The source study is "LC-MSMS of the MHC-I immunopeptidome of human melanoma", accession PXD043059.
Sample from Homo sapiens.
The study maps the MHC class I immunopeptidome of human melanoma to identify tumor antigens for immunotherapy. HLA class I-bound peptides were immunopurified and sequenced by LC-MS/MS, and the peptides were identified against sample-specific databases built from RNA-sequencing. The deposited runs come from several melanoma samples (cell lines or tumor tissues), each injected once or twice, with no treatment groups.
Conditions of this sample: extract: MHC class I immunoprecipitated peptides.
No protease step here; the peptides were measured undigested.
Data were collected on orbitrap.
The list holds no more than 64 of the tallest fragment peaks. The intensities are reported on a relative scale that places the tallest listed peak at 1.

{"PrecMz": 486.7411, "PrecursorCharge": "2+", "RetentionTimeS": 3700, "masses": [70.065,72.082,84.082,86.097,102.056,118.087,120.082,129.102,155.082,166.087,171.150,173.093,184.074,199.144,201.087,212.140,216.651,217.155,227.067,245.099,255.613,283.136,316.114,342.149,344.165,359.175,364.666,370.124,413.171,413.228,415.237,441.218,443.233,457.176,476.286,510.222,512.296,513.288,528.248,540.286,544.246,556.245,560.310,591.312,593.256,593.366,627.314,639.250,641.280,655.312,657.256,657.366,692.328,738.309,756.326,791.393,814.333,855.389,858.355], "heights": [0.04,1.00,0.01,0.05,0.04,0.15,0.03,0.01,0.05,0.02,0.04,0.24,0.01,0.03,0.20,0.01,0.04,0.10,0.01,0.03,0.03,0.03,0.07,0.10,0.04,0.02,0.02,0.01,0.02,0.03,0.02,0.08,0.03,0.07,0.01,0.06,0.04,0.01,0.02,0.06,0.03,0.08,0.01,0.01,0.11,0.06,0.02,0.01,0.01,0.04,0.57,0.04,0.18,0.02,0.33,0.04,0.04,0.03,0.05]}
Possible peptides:
- AEDPPM[Oxidation]VVV (very high)
Chemical formula: C42H69N9O15S; Theoretical neutral mass: 971.4634 Da; Bonds covered: 7 of 8; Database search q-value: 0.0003; Precursor neutral mass: 971.468 Da; Order not shown by the fragments: A1-E2
Identified fragments: P immonium (70.065) | V immonium (72.082) | E immonium (102.056) | y1 (118.087) | a2 (173.093) | y2-H2O (199.144) | b2 (201.087) | y2 (217.155) | b3 (316.114) | int. PPM[Oxidation] (342.149) | int. PM[Oxidation]V (344.165) | b4 (413.171) | int. PPM[Oxidation]V (441.218) | int. PM[Oxidation]VV (443.233) | int. DPPM[Oxidation] (457.176) | b5 (510.222) | int. PPM[Oxidation]VV (540.286) | y5 (560.310) | b6-CH4SO (593.256) | y6-CH4SO (593.366) | b6-H2O (639.250) | b6 (657.256) | y6 (657.366) | b7-CH4SO (692.328) | b7-H2O (738.309) | b7 (756.326) | b8-CH4SO (791.393) | b8 (855.389)